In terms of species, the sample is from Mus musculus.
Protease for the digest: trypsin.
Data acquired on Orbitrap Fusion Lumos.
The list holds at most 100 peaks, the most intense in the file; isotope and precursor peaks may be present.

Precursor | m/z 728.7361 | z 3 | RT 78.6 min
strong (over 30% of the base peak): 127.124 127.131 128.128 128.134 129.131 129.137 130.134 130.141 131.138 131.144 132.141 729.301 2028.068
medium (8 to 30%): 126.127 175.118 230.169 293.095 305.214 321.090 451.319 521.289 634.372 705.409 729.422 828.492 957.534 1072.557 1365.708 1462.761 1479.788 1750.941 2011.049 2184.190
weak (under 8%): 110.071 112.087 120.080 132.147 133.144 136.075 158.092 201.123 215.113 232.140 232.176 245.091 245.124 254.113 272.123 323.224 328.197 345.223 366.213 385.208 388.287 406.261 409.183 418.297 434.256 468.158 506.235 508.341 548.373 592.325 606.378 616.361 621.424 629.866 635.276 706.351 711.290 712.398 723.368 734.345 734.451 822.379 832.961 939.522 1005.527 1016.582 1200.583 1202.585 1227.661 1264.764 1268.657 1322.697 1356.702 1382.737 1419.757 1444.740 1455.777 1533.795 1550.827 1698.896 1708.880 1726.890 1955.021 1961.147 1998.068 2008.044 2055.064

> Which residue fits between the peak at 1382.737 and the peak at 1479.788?
Spacing 97.051 -> proline (P), residue mass 97.053.

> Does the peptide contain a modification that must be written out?
Yes. Mods: a TMTpro tag on the N-terminus.

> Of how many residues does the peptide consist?
The peptide has 18 residues.

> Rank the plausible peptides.
[+304.2071]-ESLAPPGRDEVPSSLLGR
Probability: 0.99

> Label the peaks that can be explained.
mz,ion
132.14,reporter ion
130.13,reporter ion
129.13,reporter ion
131.14,reporter ion
128.13,reporter ion
130.14,reporter ion
131.14,reporter ion
129.14,reporter ion
127.13,reporter ion
127.12,reporter ion
128.13,reporter ion
1462.76,y14-NH3
126.13,reporter ion
2184.19,prec
705.41,b4
175.12,y1
957.53,y9
1479.79,y14
828.49,y8
1750.94,y17
1365.71,y13-NH3
634.37,b3
305.21,whole tag
1072.56,y10
521.29,b2
434.26,b1
158.09,y1-NH3
1550.83,y15
1356.70,b10
406.26,a1
1455.78,b11
1726.89,b14
215.11,y2-NH3
1708.88,b14-H2O
1268.66,y12-NH3
712.40,y7-NH3
133.14,reporter ion
1382.74,y13
254.11,int. PSS-H2O
1533.80,y15-NH3
232.14,y2
606.38,a3
385.21,int. PSSL
345.22,y3
112.09,immonium R-NH3
1698.90,a14
616.36,b3-H2O
272.12,int. PSS
328.20,y3-NH3
1227.66,b9
132.15,reporter ion
939.52,y9-H2O

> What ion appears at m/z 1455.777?
m/z: 1455.777 | Ion: b11 | Description: the first 11 residues (ESLAPPGRDEV), charge 1+